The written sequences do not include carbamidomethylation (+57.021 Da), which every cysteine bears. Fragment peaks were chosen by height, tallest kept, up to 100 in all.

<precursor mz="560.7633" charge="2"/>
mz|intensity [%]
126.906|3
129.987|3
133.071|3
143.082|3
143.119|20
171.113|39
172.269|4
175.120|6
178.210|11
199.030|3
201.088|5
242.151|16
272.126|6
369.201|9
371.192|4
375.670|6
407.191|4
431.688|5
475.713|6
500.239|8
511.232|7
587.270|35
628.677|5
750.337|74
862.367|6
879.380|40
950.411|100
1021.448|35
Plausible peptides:
* VAAEYSMGHR (0.99)
Modifications: none | Theoretical neutral mass: 1119.5131 Da | Precursor mass error: -1.0 ppm | Matched intensity: 92% | Protein match: Sorting and assembly machinery component 50 homolog A-like (LOC113502502, A0A7E5WGS1) | Position in protein: 164-173 | Taxon: Trichoplusia ni | Measured neutral mass: 1119.512 Da | Order not shown by the fragments: G8-H9
Fragment assignments: 950.41 is y8, 750.34 is y6, 879.38 is y7, 171.11 is b2, 587.27 is y5, 1021.45 is y9, 143.12 is a2, 242.15 is b3, 369.20 is y3, 500.24 is y4, 511.23 is y9²⁺, 475.71 is y8²⁺, 175.12 is y1, 375.67 is y6²⁺, 862.37 is y7-NH3, 272.13 is int. AAE, 431.69 is y7-NH3²⁺, 201.09 is int. AE, 371.19 is b4, 143.08 is int. AA

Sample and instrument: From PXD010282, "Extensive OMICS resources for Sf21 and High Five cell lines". Organisms in this study: Spodoptera frugiperda and Trichoplusia ni. Conditions of this sample: strain: High Five; material: cells; extract: tryptic peptides, high pH reversed-phase prefractionated; method: MaxQuant Andromeda peak list, HCD FTMS. The protease here was trypsin. Fragment peaks have been charge-reduced to 1+ wherever their charge could be determined.